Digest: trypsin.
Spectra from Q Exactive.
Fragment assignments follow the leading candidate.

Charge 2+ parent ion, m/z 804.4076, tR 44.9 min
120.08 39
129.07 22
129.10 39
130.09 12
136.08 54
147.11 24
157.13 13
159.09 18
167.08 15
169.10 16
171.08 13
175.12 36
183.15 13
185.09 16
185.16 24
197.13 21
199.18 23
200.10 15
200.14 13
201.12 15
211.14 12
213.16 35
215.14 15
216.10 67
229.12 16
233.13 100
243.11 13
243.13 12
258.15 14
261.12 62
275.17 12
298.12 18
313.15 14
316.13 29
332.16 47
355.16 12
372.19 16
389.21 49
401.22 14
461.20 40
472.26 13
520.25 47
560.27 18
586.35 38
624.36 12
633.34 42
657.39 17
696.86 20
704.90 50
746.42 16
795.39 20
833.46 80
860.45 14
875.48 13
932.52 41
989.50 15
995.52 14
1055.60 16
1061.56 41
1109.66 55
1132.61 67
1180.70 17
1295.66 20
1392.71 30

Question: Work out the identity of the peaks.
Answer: y1 +K = 147.11; y2 +Q = 275.17; y3 +N = 389.21; y4 +M = 520.25; y5 +L = 633.34; y6 +L = 746.42; y7 +S = 833.46; y8 +V = 932.52; y9 +E = 1061.56; y10 +A = 1132.61; y11 +Y = 1295.66; y12 +P = 1392.71; y12++ = 696.86; b2 +TN = 216.10; b3 +P = 313.15; y1-H2O = 129.10; y1-NH3 = 130.09; y2-NH3 = 258.15; y3-NH3 = 372.19; internal PYA = 332.16; internal PYAE = 461.20; internal LLMN = 472.26; internal PYAEV = 560.27; Imm-Y = 136.08

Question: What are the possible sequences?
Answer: TNPYAEVSLLMNQK
Est. probability: 99%

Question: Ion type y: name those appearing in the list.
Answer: y1, y2, y3, y4, y5, y6, y7, y8, y9, y10, y11 and y12.

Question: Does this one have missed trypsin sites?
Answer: Missed cleavages: none.